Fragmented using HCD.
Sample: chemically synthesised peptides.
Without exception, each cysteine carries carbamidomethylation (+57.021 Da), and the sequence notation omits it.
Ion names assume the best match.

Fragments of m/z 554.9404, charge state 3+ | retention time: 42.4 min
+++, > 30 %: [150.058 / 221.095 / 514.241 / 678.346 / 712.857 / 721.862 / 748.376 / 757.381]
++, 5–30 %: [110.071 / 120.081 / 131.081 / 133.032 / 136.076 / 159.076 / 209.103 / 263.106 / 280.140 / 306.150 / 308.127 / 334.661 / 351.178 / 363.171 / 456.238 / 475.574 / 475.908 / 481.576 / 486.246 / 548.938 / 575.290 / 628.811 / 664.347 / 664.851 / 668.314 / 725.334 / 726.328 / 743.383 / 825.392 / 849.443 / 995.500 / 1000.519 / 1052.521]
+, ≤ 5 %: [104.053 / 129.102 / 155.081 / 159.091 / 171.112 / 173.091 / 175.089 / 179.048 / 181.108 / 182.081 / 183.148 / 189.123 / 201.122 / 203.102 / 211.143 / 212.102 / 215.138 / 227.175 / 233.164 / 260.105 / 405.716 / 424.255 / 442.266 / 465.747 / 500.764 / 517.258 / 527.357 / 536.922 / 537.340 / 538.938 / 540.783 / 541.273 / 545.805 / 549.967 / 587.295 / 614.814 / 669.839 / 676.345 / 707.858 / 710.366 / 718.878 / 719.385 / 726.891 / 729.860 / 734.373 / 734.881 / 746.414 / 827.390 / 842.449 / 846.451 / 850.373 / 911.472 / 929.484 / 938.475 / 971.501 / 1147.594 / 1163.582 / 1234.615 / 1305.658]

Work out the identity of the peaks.
104.053: Imm-M, 110.071: Imm-H, 120.081: Imm-F, 131.081: internal SA-CO, 136.076: Imm-Y, 150.058: y1+, 155.081: internal PG, 159.076: internal SA, 171.112: internal GI, 181.108: a2+, 209.103: b2+, 212.102: internal PGG, 221.095: y2+, 280.140: b3+, 306.150: b6++, 308.127: y3+, 334.661: b7++, 351.178: b4+, 363.171: b8++, 486.246: a5+, 514.241: b5+, 548.938: precursor-H2O+++, 575.290: y11++, 628.811: b12++, 668.314: b7+, 669.839: b13-NH3++, 678.346: b13++, 710.366: y6+, 712.857: b14-H2O++, 721.862: b14++, 725.334: b8+, 748.376: b15-H2O++, 757.381: b15++, 825.392: y7+, 938.475: y8+, 995.500: y9+, 1052.521: y10+

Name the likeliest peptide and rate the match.
HAAAYPGGIDRFVSAM
Probability correct: 99%

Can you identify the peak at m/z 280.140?
The ion b3+ gives the peak at m/z 280.140; it corresponds to the first 3 residues (HAA), charge 1+.